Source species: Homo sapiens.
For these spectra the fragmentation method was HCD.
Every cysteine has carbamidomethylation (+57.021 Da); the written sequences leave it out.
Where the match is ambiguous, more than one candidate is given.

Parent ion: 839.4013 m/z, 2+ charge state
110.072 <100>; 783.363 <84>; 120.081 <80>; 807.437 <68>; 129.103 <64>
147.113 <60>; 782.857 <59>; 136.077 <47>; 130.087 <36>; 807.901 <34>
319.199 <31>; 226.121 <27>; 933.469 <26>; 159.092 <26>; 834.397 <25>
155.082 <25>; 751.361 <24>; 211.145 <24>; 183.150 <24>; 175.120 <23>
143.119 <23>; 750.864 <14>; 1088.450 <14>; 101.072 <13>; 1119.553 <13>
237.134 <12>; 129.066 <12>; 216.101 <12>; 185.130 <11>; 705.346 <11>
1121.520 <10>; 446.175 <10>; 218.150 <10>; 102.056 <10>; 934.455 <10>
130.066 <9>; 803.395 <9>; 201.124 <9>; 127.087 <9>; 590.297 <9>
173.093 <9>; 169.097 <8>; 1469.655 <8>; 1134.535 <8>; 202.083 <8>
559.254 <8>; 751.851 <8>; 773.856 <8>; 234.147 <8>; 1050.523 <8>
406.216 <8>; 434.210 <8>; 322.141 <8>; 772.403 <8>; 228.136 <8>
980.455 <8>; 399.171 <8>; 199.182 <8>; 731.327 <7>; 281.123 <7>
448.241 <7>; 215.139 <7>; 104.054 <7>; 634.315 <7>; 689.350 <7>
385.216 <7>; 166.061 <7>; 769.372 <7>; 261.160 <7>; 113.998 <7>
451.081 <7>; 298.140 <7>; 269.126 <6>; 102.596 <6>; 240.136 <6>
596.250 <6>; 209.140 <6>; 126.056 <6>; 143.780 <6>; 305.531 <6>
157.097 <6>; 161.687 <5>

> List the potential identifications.
IPSNM[+15.9949]WVEAWETAK (99%)

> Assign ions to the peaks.
imm(E) at 102.056, imm(M) at 104.054, y1-18 at 129.103, y1-17 at 130.087, y1 at 147.113, imm(W) at 159.092, a2 at 183.150, y2-17 at 201.124, b2 at 211.145, y2 at 218.150, y3 at 319.199, int. PSNM[+15.9949] at 446.175, y4 at 448.241, b5 at 559.254, y5 at 634.315, y6 at 705.346, y13-64(2+) at 750.864, y13-64(2+)+i at 751.361, y13-18(2+) at 773.856, y13(2+) at 782.857, y13(2+)+i at 783.363, y7 at 834.397, y8 at 933.469, y9 at 1119.553

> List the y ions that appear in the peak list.
y1, y2, y3, y4, y5, y6, y7, y8, y9 and y13.

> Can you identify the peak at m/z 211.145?
m/z 211.145 = b2; the first 2 residues (IP), charge 1+.